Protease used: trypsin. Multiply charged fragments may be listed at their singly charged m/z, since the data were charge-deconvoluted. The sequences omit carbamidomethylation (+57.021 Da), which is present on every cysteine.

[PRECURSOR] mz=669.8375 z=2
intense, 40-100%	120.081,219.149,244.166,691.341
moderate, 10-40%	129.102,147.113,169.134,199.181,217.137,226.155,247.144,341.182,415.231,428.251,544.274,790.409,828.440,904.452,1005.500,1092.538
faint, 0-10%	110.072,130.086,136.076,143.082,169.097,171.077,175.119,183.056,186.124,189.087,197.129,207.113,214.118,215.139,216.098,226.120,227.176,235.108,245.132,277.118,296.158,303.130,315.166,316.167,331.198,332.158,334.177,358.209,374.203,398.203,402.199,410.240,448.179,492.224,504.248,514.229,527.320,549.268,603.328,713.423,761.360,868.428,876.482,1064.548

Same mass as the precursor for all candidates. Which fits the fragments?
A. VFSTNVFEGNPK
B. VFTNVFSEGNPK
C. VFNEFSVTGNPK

Answer A: VFSTNVFEGNPK. Matched ions (b and y): 13 for A, 7 for B and 6 for C.

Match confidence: 0.99
Identified fragments:
m/z 120.081: imm. F
m/z 129.102: y1-H2O
m/z 130.086: y1-NH3
m/z 147.113: y1
m/z 171.077: int. ST-H2O
m/z 186.124: int. NV-CO
m/z 189.087: int. ST
m/z 207.113: int. FS-CO
m/z 214.118: int. NV
m/z 216.098: int. TN
m/z 219.149: a2
m/z 226.155: y2-H2O
m/z 235.108: int. FS
m/z 244.166: y2
m/z 247.144: b2
m/z 277.118: int. FE
m/z 303.130: int. STN
m/z 315.166: int. TNV
m/z 316.167: b3-H2O
m/z 334.177: b3
m/z 341.182: y3-NH3
m/z 358.209: y3
m/z 398.203: y4-NH3
m/z 402.199: int. STNV
m/z 415.231: y4
m/z 544.274: y5
m/z 549.268: b5
m/z 691.341: y6
m/z 790.409: y7
m/z 904.452: y8
m/z 1005.500: y9
m/z 1092.538: y10